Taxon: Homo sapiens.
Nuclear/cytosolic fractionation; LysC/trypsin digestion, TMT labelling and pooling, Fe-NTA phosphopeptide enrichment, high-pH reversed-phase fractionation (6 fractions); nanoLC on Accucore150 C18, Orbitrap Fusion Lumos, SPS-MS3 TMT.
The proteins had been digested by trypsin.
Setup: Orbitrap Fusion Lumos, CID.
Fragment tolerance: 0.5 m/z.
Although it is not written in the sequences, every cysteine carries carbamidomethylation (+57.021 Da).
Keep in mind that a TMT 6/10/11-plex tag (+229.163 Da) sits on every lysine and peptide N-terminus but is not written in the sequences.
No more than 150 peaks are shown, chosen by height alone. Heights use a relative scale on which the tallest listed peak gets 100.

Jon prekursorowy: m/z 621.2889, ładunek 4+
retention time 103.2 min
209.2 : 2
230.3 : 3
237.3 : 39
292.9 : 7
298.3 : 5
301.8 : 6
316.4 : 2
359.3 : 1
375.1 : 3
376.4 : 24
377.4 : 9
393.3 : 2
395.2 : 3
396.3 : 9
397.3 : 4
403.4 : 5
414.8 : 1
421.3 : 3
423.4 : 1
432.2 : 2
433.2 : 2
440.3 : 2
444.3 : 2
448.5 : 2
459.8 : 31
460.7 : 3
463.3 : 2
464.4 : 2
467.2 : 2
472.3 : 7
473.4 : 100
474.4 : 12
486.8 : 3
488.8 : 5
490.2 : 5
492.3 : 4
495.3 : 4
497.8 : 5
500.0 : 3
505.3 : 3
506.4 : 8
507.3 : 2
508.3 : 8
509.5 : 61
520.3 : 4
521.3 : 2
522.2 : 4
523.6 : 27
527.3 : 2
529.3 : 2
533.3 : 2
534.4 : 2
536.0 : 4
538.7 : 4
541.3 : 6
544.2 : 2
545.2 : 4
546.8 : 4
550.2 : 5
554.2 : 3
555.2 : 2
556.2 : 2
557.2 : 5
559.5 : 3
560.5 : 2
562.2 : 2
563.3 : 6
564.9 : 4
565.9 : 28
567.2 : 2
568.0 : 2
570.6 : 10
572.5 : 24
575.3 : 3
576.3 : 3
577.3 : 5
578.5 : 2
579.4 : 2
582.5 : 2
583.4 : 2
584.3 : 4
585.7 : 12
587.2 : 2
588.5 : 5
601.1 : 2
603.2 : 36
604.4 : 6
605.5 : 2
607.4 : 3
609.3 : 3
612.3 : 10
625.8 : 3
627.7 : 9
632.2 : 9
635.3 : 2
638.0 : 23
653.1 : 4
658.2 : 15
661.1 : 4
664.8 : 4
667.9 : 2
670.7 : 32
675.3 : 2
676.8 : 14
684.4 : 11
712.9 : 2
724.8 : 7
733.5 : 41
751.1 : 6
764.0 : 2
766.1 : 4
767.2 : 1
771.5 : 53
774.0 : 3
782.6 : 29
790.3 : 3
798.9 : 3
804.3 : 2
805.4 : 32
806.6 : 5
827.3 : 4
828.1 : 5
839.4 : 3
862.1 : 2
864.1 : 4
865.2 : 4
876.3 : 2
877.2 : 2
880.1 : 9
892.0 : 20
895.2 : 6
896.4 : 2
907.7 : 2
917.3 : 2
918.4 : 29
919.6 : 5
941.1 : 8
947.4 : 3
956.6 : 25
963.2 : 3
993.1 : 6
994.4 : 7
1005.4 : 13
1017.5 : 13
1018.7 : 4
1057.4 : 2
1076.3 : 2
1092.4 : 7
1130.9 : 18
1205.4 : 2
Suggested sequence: LEDAFIVIS(ph)DS(ph)DGEEPK
Assignment confidence: high
Alternative assignments: none
Chemical formula: C97[13C]8H168N20[15N]2O42P2 | Monoisotopic mass: 2481.1371 Da | Precursor mass error: -4.3 ppm | Intensity explained: 51% | Bond coverage: 8 of 16
Assigned peaks: 376.4 (y1), 473.4 (y2), 237.3 (y2^2), 676.8 (y9^2), 733.5 (y10^2), 782.6 (y11^2), 472.3 (b2), 658.2 (b4), 805.4 (b5), 918.4 (b6), 459.8 (b6^2), 1017.5 (b7), 509.5 (b7^2), 565.9 (b8^2), 771.5 (y5-NH3), 627.7 (y9-H3PO4^2), 684.4 (y10-H3PO4^2), 892.0 (b14-H3PO4^2), 956.6 (b15-H3PO4^2), 1005.4 (b15^2 or b16-H3PO4^2), 377.4 (y1 iso1), 474.4 (y2 iso1), 919.6 (b6 iso1)